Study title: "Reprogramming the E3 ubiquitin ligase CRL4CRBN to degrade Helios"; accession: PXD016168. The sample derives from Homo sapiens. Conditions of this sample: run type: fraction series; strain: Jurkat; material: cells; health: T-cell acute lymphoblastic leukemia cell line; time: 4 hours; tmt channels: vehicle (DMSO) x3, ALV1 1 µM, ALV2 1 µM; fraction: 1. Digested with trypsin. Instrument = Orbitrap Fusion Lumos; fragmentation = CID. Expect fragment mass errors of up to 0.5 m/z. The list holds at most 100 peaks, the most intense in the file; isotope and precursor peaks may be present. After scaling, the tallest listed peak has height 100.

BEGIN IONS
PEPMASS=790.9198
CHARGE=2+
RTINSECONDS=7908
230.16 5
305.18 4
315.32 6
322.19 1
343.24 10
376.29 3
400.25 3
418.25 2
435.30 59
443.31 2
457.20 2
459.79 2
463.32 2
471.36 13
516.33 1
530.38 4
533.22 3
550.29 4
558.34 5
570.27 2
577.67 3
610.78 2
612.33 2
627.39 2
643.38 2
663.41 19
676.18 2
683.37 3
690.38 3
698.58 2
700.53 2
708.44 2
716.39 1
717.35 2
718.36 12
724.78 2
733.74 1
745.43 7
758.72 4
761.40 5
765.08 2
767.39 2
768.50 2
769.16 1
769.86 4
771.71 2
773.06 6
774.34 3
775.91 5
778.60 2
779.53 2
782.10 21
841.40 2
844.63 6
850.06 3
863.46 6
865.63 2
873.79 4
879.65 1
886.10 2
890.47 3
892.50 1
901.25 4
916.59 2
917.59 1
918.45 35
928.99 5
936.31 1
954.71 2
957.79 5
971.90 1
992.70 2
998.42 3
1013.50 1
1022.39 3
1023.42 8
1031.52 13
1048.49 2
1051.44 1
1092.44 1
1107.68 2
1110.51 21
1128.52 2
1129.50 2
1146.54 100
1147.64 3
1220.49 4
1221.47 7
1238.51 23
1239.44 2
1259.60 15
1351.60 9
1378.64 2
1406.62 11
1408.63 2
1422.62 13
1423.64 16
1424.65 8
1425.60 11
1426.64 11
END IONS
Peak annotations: 322.19 y2 +FR; 435.30 y3 +L; 550.29 y4 +D; 663.41 y5 +I; 863.46 y7 +AE; 1023.42 y8 +C(+57.02); 1110.51 y9 +S; 1238.51 y10 +Q; 343.24 b1 +(+229.16)-L; 471.36 b2 +Q; 558.34 b3 +S; 718.36 b4 +C(+57.02); 918.45 b6 +AE; 1031.52 b7 +I; 1146.54 b8 +D; 1259.60 b9 +L; 1406.62 b10 +F; 305.18 y2-NH3; 418.25 y3-NH3; 533.22 y4-NH3; 774.34 y6-H2O; 1220.49 y10-H2O; 1221.47 y10-NH3; 315.32 a1; 443.31 a2; 530.38 a3; 690.38 a4; 761.40 a5; 890.47 a6; 782.10 p-H2O++; 1147.64 b8 13C; 1239.44 y10 13C
Possible peptides: {"(+229.16)-LQSC(+57.02)AEIDLFR": 0.99}
PTMs: a TMT 6/10/11-plex tag on the N-terminus and carbamidomethylation on C4; Formula: C66[13C]4H114N17[15N]O21S; Mass error: +1.2 ppm; Matched intensity: 66%; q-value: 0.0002; Source protein: Kelch-like protein 26 (KLHL26, Q53HC5); Position in protein: 218-228; Neutral mass: 1579.825 Da